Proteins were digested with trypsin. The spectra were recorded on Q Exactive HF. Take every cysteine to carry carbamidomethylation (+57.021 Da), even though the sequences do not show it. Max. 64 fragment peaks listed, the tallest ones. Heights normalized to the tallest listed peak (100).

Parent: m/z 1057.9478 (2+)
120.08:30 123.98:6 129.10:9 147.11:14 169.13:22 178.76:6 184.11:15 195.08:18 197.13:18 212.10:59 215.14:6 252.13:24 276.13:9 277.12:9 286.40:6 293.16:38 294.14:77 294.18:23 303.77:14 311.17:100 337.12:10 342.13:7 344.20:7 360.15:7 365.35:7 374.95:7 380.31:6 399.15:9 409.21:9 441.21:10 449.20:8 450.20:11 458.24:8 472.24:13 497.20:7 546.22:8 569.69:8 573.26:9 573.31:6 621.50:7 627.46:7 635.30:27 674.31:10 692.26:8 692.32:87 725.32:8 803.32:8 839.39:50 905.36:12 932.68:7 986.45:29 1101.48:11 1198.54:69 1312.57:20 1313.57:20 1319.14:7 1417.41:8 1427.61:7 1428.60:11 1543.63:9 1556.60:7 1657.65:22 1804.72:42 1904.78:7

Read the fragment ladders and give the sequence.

The precursor appears at m/z 1057.9478 with charge 2+; its neutral mass is 2113.881 Da.

With water plus a proton (19.018) as the starting point, the y ladder from the C-terminus reads:
y1 147.11: +128.09 = K
y2 294.18: +147.07 = F
y3 409.21: +115.03 = D
y5 635.30: +226.09 = a gap that could be E + P
y6 692.32: +57.02 = G
y7 839.39: +147.07 = F
y8 986.45: +147.06 = F
y9 1101.48: +115.03 = D
y10 1198.54: +97.06 = P
y11 1312.57: +114.03 = N
y12 1427.61: +115.04 = D
y14 1657.65: +230.04 = a mass that would fit D + D
y15 1804.72: +147.07 = F
Last y ion to MH+: 310.17 = an unread stretch

b series, read from the N-terminus, beginning at a proton (1.007):
b2 212.10: +211.09 = a gap that could be N + P
b3 311.17: +99.07 = V
b4 458.24: +147.07 = F
b5 573.26: +115.02 = D
b7 803.32: +230.06 = a mass that would fit D + D

Given the precursor mass, the b ion at 573.26 and the y ion at 1427.61 break bonds that are 115.03 apart: D

Putting the steps together: [211.09 Da]VFDDDNPDFFG[226.09 Da]DFK. This is not a full sequence.

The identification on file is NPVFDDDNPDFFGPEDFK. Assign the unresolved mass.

211.09 = NP (calculated 211.096)
226.09 = PE (calculated 226.095)
Total: 2113.891 Da calculated, 2113.881 Da from the precursor.

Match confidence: 99%
Assigned peaks:
b3 311.17
y6 692.32
b3-NH3 294.14
y10 1198.54
b2 212.10
y7 839.39
y15 1804.72
b3-H2O 293.16
imm(F) 120.08
y8 986.45
y5 635.30
y2 294.18
y14 1657.65
internal-PV-CO 169.13
y11 1312.57
y11+i 1313.57
b2-NH3 195.08
internal-PV 197.13
a2 184.11
y1 147.11
y12+i 1428.60
y9 1101.48
y6-H2O 674.31
b4-NH3 441.21
y3 409.21
y1-H2O 129.10
b5 573.26
internal-GPED 399.15
b4 458.24
b7 803.32
internal-PVF 344.20
y12 1427.61
internal-PDF 360.15
internal-PED 342.13